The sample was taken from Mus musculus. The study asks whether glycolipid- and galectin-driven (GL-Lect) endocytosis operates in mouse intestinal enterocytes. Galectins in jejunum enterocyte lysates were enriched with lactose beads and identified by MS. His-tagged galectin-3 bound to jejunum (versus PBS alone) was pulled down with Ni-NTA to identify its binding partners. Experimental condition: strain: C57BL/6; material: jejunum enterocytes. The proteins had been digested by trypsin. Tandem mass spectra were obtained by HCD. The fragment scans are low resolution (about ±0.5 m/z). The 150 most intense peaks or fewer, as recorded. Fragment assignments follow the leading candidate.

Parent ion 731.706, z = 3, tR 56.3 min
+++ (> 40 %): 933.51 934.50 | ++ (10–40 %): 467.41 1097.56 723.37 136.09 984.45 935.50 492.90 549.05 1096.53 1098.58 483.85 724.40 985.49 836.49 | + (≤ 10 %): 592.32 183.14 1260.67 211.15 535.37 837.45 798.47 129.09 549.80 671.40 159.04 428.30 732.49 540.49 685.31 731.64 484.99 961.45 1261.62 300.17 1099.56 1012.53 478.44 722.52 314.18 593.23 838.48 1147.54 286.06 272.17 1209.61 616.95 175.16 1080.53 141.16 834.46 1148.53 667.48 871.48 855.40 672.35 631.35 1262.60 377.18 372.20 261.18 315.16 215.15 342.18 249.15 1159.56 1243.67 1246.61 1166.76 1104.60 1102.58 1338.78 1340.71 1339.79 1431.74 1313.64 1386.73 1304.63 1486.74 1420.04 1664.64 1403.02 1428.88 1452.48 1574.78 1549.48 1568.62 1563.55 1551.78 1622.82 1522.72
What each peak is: 136.09: imm(Y); 159.04: imm(W); 175.16: y1+; 272.17: a2+; 300.17: b2+; 428.30: b3+; 467.41: y8++; 483.85: b8-H2O++; 492.90: b8++; 549.05: y9++; 592.32: y5+; 593.23: y5+ isotope; 671.40: b5+; 672.35: b5+ isotope; 723.37: y6+; 724.40: y6+ isotope; 836.49: y7+; 855.40: b7+; 933.51: y8+; 934.50: y8+ isotope; 984.45: b8+; 985.49: b8+ isotope; 1080.53: b9-NH3+; 1096.53: y9+; 1097.56: b9+; 1098.58: b9+ isotope; 1209.61: y10+; 1260.67: b10+; 1261.62: b10+ isotope
Potential peptides: {"LWKENPSEIYPIMNTTTR": "almost certain, 99%"}
Elemental formula: C98H153N25O30S
Monoisotopic mass: 2192.0936 Da
Bonds covered: 11 of 17
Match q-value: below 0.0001
Neutral mass: 2192.096 Da
Residues the ladder does not order: L1-W2, E4-N5, P6-S7, N14-T17